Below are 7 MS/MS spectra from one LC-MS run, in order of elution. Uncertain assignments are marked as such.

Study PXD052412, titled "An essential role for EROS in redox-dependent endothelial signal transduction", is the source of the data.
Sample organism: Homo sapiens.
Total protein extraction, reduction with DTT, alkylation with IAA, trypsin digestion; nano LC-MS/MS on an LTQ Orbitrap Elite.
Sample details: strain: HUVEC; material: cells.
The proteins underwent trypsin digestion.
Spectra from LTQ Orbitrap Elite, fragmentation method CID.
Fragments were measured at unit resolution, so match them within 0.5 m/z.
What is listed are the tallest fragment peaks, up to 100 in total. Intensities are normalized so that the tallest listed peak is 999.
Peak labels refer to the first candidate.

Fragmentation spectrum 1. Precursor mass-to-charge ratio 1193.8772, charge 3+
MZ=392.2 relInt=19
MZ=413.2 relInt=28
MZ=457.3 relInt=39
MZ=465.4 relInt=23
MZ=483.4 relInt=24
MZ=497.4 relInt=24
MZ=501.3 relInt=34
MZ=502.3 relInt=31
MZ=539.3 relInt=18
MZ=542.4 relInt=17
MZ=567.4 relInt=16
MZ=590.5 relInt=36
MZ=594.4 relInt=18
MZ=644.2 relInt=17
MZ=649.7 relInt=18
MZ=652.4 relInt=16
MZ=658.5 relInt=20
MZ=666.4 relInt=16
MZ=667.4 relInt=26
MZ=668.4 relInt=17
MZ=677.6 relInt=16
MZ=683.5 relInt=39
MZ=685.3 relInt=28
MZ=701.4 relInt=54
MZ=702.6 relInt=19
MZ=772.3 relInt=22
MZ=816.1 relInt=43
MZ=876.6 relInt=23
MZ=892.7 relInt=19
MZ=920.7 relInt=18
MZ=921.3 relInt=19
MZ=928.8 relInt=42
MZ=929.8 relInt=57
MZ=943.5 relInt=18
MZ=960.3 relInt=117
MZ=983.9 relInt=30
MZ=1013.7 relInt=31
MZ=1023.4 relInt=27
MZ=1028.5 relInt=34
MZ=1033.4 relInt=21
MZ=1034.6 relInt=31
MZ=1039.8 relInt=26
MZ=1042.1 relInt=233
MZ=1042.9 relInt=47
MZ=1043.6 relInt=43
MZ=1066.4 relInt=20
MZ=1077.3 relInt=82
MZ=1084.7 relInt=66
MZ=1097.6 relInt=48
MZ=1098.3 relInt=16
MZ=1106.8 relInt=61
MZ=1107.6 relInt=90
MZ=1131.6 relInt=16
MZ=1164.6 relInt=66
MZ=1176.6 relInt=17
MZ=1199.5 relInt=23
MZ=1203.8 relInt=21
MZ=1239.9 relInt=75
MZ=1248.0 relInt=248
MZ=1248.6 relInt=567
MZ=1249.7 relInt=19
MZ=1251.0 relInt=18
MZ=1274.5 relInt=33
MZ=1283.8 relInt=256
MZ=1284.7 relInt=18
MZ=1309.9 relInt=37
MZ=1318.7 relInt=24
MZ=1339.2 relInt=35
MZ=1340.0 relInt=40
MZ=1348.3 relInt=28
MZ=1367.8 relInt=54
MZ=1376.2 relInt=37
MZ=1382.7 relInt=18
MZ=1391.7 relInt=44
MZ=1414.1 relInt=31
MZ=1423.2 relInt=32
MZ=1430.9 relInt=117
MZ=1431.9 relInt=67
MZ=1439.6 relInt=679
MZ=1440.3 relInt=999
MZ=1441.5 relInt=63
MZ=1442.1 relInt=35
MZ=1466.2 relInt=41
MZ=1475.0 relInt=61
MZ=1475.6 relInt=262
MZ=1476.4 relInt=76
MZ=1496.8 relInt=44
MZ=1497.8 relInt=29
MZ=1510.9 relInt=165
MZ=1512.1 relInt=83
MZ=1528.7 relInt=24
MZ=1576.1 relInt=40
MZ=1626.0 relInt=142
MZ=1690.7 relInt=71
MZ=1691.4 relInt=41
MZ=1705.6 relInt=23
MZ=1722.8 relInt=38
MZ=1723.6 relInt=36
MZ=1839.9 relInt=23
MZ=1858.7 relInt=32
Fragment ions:
b4-NH3+ 413.2
y4-H2O+ 483.4
y4+ 501.3
y27+++ 960.3
y19++ 1042.1
y20++ 1106.8
y22++ 1199.5
y23++ 1248.0
y24++ 1283.8
b14+ 1367.8
y27-H2O++ 1430.9
y27++ 1439.6
y28++ 1475.6
b15+ 1496.8
b15+ isotope 1497.8
y29++ 1510.9
y31++ 1626.0
b17+ 1722.8
b17+ isotope 1723.6
Candidate: AQETEAAPSQAPADEPEPESAAAQSQENQDTRPK via the M+1 peak
Confidence: 35%
Next best: AQETEAAPSQAPADEPEPESAAAQSQEN[+0.9840]QDTRPK 25%; AQETEAAPSQAPADEPEPESAAAQSQENQ[+0.9840]DTRPK 10%; AQETEAAPSQAPADEPEPESAAAQSQ[+0.9840]ENQDTRPK 10%
Measured neutral mass: 3578.610 Da (M+1 peak)

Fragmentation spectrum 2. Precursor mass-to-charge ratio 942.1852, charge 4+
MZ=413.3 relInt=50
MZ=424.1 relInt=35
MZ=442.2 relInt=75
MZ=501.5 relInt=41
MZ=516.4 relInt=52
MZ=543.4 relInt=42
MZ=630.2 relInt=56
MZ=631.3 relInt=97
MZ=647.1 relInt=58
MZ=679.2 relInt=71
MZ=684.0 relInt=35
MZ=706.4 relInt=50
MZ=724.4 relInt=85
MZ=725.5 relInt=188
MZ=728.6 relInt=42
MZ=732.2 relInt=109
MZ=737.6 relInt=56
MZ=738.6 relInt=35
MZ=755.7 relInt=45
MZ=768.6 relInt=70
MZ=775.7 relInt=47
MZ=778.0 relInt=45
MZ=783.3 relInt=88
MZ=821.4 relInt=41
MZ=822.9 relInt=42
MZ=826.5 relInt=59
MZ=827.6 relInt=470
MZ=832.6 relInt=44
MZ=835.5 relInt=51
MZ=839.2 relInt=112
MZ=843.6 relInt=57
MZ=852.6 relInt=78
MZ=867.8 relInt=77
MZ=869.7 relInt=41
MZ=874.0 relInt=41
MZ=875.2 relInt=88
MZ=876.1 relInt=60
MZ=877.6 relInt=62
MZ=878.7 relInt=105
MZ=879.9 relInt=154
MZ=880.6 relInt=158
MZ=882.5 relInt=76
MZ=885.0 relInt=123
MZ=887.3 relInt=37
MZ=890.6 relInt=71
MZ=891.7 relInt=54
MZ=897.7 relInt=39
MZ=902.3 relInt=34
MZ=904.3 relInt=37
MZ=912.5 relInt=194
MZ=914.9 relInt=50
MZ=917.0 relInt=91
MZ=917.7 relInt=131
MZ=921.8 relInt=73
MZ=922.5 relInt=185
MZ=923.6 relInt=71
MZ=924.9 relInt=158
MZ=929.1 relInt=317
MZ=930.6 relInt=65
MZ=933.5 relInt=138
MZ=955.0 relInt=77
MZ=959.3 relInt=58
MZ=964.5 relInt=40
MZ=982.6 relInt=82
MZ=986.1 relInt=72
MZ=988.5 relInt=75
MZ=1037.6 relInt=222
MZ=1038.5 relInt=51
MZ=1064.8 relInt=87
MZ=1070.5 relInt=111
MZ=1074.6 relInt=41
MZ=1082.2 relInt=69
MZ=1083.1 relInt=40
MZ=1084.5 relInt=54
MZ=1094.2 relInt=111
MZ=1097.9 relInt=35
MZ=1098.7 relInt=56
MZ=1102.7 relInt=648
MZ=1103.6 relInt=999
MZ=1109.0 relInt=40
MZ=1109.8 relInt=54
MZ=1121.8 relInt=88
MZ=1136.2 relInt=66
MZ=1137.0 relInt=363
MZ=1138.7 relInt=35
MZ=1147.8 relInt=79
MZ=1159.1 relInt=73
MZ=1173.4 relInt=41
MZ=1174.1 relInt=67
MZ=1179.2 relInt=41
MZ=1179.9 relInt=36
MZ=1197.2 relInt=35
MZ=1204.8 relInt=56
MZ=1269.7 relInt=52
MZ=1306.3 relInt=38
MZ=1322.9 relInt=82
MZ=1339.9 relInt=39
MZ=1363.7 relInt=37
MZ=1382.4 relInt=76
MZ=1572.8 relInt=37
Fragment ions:
y5+ 631.3
y13++ 732.2
y15++ 839.2
y28+++ 1070.5
b19++ or y29+++ 1102.7
y20++ 1147.8
y22++ 1269.7
y12+ 1363.7
Candidate: ETQTPVM[+15.9949]AQPKEDEEEDDDVVAPKPPIEPEEEK via the M+1 peak
Confidence: 65%
Next best: ETQTPVM[+15.9949]AQ[+0.9840]PKEDEEEDDDVVAPKPPIEPEEEK 15%; ETQ[+0.9840]TPVM[+15.9949]AQPKEDEEEDDDVVAPKPPIEPEEEK 5%
Protein match: Cytoplasmic dynein 1 intermediate chain 2 (DYNC1I2, Q13409)
Residues: 159-191
Measured neutral mass: 3764.712 Da (M+1 peak)

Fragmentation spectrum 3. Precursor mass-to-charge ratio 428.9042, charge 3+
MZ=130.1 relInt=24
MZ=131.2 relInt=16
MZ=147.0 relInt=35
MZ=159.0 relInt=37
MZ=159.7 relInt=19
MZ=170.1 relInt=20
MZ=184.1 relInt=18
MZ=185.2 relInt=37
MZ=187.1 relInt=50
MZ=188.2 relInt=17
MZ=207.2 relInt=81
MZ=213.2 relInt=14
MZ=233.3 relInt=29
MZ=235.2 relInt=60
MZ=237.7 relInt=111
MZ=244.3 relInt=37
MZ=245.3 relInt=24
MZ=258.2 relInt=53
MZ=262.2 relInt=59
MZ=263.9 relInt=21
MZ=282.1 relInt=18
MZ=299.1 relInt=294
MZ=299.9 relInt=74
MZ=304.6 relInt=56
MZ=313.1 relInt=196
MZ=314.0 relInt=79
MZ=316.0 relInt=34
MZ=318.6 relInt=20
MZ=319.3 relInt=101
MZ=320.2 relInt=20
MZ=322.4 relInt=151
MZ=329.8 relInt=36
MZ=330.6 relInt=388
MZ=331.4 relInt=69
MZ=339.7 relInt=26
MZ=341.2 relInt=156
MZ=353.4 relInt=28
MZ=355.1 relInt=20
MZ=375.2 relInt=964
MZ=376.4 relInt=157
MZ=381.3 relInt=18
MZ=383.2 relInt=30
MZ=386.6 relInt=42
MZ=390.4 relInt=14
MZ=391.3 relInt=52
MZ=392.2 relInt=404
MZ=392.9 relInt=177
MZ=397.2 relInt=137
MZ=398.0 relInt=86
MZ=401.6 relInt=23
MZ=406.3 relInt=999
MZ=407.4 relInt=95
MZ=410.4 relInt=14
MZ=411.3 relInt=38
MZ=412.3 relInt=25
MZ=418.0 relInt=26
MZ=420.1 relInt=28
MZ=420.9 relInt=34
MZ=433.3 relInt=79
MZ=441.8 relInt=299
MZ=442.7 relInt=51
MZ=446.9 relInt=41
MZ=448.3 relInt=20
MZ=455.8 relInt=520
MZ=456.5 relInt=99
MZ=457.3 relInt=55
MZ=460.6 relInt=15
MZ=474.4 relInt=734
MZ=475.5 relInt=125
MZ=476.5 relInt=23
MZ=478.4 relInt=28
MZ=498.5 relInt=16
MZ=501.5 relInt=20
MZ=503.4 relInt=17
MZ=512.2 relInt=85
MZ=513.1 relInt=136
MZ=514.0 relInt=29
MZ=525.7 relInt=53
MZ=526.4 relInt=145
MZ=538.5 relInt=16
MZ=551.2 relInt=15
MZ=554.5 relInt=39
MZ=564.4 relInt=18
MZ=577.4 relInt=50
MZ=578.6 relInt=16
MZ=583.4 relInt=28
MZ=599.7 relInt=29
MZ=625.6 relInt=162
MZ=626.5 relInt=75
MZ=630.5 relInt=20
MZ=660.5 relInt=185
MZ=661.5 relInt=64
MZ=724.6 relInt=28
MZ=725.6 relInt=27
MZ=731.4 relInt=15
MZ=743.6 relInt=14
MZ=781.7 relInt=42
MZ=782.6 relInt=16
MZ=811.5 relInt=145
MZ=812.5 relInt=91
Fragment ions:
b2+ 262.2
b5++ 313.1
y6++ 330.6
b3+ 375.2
b5+ 625.6
b5+ isotope 626.5
y6+ 660.5
y6+ isotope 661.5
Candidate: NM[+15.9949]LIHGRAMLL
Confidence: 35%
Measured neutral mass: 1283.691 Da

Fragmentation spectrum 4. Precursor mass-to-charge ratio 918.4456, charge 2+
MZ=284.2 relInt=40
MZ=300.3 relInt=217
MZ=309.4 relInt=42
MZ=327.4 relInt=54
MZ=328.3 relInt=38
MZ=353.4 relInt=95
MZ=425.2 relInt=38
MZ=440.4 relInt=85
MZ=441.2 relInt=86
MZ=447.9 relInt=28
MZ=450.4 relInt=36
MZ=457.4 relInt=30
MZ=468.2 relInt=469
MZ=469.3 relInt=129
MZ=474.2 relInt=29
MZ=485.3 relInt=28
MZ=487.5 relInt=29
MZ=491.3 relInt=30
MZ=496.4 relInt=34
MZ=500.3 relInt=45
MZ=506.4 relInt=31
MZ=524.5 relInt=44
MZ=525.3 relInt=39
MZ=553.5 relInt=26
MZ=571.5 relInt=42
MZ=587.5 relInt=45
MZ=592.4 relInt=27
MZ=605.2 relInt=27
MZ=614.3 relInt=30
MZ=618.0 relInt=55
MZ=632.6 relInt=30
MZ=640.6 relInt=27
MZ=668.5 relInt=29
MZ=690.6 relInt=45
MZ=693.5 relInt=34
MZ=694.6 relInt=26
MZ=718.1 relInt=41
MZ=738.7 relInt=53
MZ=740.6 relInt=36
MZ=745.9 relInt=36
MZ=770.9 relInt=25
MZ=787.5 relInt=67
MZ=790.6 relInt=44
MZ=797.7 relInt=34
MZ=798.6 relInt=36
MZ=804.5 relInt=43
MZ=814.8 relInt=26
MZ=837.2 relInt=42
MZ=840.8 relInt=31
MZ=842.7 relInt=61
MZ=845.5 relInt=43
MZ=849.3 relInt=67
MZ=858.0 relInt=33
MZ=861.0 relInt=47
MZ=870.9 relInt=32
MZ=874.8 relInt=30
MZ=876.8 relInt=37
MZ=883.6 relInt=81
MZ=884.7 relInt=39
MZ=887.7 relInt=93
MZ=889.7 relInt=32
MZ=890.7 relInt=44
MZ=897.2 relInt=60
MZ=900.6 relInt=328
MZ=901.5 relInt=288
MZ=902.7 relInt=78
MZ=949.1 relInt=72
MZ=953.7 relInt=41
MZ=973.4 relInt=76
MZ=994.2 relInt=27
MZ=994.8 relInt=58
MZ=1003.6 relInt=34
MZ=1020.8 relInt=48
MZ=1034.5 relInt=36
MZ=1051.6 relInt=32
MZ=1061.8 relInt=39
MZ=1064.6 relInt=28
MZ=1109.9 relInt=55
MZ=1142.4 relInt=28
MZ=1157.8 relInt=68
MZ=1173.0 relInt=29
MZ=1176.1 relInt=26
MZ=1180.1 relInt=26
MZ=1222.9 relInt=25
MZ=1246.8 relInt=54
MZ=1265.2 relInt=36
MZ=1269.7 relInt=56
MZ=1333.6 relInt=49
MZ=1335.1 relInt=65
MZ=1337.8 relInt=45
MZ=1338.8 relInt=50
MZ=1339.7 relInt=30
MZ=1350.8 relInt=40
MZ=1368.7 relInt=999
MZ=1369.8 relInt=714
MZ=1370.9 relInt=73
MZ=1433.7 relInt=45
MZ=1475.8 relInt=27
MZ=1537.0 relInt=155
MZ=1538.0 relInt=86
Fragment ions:
y3+ 300.3
y4-H2O+ 353.4
y5-H2O+ 450.4
y5+ 468.2
y5+ isotope 469.3
b5+ 614.3
y7+ 668.5
b6-H2O+ 693.5
b7+ 798.6
y9+ 842.7
b9+ 994.8
y11-H2O+ 1020.8
b10-NH3+ 1064.6
y13+ 1222.9
b12+ 1269.7
y14+ 1337.8
b13-H2O+ 1350.8
b13+ 1368.7
b13+ isotope 1369.8
b15+ 1537.0
b15+ isotope 1538.0
Candidate: QPSWDPSPVSSTVPAPSP
Confidence: 75%
Measured neutral mass: 1834.877 Da

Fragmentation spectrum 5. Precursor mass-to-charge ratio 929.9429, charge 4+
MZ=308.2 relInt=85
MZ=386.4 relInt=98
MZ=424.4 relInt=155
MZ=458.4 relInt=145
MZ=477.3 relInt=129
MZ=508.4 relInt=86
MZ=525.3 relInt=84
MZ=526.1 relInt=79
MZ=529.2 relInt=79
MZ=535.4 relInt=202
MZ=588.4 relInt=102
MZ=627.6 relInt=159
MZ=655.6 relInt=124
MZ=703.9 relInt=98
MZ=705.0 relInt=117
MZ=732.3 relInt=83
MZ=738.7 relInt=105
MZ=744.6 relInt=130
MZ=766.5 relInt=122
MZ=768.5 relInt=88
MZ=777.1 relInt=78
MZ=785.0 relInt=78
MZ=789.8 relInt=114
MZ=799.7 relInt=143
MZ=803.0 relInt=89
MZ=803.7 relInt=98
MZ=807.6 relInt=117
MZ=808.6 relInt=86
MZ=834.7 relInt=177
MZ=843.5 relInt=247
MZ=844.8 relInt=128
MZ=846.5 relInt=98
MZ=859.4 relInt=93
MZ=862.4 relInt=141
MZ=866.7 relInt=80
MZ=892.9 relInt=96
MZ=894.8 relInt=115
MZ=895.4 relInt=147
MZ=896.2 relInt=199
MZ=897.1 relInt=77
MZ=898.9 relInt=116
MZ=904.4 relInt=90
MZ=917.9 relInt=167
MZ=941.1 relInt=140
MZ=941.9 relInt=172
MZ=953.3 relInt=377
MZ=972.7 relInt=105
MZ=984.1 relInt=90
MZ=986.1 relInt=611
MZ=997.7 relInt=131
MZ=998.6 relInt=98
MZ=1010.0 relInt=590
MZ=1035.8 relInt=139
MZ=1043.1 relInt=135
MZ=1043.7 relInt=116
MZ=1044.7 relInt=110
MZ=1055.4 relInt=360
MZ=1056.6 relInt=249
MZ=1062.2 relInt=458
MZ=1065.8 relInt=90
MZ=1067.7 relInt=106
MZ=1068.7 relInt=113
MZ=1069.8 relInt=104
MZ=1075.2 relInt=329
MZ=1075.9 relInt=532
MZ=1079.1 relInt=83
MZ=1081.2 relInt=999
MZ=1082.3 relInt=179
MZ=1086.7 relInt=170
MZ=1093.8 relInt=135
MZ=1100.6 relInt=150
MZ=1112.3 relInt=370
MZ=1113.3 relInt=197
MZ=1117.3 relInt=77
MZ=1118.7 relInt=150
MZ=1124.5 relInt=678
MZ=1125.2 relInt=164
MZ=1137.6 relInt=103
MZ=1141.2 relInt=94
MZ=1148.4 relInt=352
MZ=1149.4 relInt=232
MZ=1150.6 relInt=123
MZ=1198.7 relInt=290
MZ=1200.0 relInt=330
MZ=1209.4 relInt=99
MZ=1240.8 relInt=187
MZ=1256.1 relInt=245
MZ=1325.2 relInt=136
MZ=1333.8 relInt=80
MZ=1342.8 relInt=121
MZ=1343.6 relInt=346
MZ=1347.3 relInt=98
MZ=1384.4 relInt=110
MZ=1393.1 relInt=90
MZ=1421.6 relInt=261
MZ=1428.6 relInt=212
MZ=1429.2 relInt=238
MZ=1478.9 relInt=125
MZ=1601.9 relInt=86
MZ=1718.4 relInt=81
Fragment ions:
y9++ 535.4
y24+++ 866.7
y17++ 941.1
y28+++ 986.1
y29+++ 1010.0
y19++ 1055.4
y31+++ 1062.2
y32+++ 1081.2
y33+++ 1124.5
y21++ 1148.4
y25++ 1342.8
y26++ 1393.1
b16+ 1421.6
y27++ 1428.6
Candidate: TGGMEGGTAVATSSLTADNDFKPVGIGLPHSENN[+0.9840]QDK
Confidence: 25%
Next best: TGGMEGGTAVATSSLTADN[+0.9840]DFKPVGIGLPHSENNQDK 20%; TGGMEGGTAVATSSLTADNDFKPVGIGLPHSEN[+0.9840]NQDK 20%; TGGMEGGTAVATSSLTADNDFKPVGIGLPHSENNQ[+0.9840]DK 10%
The fragments leave the site open.
Measured neutral mass: 3715.742 Da

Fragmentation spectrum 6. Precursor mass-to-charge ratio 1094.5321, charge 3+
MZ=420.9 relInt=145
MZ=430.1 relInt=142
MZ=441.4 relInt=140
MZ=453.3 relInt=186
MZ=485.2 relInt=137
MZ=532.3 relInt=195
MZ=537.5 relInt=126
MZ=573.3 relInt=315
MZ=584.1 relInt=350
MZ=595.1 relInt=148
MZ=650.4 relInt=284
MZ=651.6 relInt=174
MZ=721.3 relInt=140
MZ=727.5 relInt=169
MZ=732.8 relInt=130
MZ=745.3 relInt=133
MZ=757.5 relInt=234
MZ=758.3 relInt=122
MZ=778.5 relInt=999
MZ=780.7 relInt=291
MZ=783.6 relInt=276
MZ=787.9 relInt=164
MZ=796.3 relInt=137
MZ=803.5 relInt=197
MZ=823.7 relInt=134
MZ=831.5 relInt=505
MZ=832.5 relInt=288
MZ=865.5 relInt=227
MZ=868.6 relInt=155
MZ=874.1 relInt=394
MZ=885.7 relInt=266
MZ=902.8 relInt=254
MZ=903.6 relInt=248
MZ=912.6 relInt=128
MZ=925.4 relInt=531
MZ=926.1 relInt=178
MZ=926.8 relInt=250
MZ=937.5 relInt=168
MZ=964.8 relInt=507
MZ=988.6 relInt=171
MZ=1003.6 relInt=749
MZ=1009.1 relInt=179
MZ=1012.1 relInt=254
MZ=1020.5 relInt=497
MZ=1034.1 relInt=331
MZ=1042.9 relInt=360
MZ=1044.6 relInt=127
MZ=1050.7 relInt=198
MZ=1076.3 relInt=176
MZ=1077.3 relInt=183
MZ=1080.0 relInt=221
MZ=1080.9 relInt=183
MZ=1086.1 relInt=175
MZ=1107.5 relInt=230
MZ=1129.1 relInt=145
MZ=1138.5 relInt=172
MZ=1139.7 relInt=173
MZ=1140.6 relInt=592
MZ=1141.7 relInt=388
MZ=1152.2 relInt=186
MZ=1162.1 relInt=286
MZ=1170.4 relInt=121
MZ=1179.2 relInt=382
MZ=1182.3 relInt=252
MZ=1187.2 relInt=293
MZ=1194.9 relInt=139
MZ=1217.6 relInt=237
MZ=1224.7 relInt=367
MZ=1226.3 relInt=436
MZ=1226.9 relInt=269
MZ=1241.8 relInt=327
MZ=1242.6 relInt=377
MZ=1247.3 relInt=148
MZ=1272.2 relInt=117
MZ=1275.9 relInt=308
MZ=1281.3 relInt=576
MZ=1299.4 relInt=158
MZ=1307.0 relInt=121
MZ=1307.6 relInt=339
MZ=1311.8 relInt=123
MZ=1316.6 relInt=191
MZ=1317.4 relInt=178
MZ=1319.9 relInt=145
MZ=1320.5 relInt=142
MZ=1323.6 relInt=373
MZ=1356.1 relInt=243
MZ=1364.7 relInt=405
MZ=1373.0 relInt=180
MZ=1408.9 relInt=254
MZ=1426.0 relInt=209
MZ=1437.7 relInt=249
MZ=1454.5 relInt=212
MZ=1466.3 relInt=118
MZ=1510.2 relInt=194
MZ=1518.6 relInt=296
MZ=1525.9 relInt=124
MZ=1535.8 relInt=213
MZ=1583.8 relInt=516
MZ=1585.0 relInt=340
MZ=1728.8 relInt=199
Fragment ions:
y4+ 537.5
y5+ 650.4
y6+ 721.3
y7+ 778.5
b7+ 831.5
b7+ isotope 832.5
y16++ 874.1
y8+ 925.4
b18++ 964.8
b9+ 1003.6
y10+ 1140.6
y10+ isotope 1141.7
b22++ 1179.2
y23++ 1226.3
y11+ 1241.8
y24++ 1275.9
b24++ 1281.3
b25++ 1316.6
b14+ 1535.8
y15+ 1583.8
y15+ isotope 1585.0
Candidate: TKEEMIVATSQ[+0.9840]TSQYGGDLTNTFGAIQYAR
Confidence: 35%
Next best: TKEEMIVATSQTSQYGGDLTNTFGAIQYAR via the M+1 peak 25%; TKEEMIVATSQTSQ[+0.9840]YGGDLTNTFGAIQYAR 20%; TKEEMIVATSQTSQYGGDLTN[+0.9840]TFGAIQYAR 15%
Protein match: Integrin alpha-2 (ITGA2, P17301)
Residues: 231-260
Measured neutral mass: 3280.574 Da

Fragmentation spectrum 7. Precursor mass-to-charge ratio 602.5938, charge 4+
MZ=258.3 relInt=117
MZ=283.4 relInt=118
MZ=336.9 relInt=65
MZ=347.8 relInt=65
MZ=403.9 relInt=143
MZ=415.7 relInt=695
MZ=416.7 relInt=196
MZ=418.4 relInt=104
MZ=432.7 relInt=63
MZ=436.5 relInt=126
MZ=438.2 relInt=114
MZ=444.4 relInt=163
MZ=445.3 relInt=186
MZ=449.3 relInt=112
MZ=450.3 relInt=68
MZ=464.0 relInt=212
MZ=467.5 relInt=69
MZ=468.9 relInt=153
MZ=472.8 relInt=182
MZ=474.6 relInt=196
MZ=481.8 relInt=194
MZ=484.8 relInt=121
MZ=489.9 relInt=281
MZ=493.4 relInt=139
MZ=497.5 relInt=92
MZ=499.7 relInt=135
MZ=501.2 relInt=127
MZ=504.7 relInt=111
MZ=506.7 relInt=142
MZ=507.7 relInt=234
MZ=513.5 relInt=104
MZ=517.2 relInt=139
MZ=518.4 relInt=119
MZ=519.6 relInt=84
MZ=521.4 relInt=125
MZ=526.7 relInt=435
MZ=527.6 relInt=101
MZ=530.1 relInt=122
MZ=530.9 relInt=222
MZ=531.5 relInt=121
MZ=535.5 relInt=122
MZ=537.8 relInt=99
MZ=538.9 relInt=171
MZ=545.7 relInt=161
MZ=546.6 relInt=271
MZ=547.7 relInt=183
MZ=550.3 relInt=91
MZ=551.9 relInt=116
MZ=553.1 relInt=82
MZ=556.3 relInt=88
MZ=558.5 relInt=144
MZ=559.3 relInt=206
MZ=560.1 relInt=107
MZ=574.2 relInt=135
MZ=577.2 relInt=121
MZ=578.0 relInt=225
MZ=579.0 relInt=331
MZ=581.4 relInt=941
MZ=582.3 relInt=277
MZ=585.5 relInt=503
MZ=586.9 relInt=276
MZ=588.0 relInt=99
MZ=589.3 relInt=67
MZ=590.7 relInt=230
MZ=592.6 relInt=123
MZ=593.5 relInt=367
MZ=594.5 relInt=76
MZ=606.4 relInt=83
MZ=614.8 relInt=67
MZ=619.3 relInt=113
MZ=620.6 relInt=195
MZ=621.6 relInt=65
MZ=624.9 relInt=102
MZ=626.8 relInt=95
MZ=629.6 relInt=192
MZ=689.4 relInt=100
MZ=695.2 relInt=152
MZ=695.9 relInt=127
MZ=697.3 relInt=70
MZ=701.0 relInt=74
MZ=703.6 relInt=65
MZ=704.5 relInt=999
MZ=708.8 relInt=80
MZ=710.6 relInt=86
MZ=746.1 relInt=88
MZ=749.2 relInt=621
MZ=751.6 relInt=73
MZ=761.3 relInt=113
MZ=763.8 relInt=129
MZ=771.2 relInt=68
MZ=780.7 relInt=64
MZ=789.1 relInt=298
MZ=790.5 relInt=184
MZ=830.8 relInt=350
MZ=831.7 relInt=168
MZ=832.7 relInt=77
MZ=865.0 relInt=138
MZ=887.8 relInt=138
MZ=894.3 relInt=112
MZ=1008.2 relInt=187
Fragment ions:
y7++ 415.7
b8++ 432.7
y4+ 521.4
y5+ 620.6
y5+ isotope 621.6
b14-H2O++ 751.6
b15++ 789.1
y7+ 830.8
y7+ isotope 831.7
b17++ 894.3
Candidate: VPFIHVGNQVVSELGPIVQFVK via the M+1 peak
Confidence: 25%
Next best: VPFIHVGNQ[+0.9840]VVSELGPIVQFVK 10%; VPFIHVGN[+0.9840]QVVSELGPIVQFVK 10%
Measured neutral mass: 2406.346 Da (M+1 peak)